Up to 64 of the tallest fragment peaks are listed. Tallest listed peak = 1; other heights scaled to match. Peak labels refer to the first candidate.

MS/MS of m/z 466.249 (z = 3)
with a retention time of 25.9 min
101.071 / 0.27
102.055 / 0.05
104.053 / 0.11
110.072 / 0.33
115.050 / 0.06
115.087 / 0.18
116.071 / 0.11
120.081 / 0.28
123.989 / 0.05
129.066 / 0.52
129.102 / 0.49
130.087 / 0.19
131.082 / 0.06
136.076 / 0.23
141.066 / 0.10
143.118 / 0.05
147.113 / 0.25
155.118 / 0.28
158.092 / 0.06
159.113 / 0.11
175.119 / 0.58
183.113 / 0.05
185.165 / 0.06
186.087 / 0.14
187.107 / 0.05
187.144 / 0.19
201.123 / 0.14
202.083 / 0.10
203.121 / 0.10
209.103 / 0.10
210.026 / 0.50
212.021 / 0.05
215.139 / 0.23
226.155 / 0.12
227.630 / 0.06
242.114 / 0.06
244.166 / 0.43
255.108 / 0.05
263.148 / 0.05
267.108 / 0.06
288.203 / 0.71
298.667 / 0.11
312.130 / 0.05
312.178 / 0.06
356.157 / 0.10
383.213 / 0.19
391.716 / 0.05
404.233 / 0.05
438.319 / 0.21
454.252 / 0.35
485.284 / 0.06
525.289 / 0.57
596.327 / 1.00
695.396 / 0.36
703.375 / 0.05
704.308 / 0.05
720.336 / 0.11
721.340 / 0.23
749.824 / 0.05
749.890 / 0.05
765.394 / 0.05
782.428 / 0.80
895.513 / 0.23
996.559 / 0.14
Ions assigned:
ion	m/z
y1	175.12
y2	312.18
y3	383.21
y4	454.25
y4++	227.63
y5	525.29
y5++	263.15
y6	596.33
y6++	298.67
y7	695.40
y8	782.43
y8++	391.72
y9	895.51
y10	996.56
b2	129.07
b3	186.09
y8-NH3	765.39
b5-H2O	312.13
a2	101.07
a3	158.09
int(GG)	115.05
int(SV-CO)	159.11
int(LS-H2O)	183.11
int(SV)	187.11
int(TL-CO)	187.14
int(LS)	201.12
int(GGS)	202.08
int(AH)	209.10
int(TL)	215.14
imm H	110.07
Likeliest peptide: AGGGSATLSVAAAAHR
Probability: 99%
Other contenders: none
Modified residues: none
Molecular formula: C57H97N21O20
Theoretical neutral mass: 1395.7219 Da
Cleavages seen: 12 of 15
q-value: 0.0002
Residues the ladder does not order: A1-G2, G4-A6

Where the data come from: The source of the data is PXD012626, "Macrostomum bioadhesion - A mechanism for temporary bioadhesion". This sample is of Macrostomum lignano origin. The sample: strain: DV1; material: tail tissue; extract: deglycosylated. Peptides were generated by digestion with trypsin. Fragmentation was carried out by HCD, with Q Exactive as the instrument.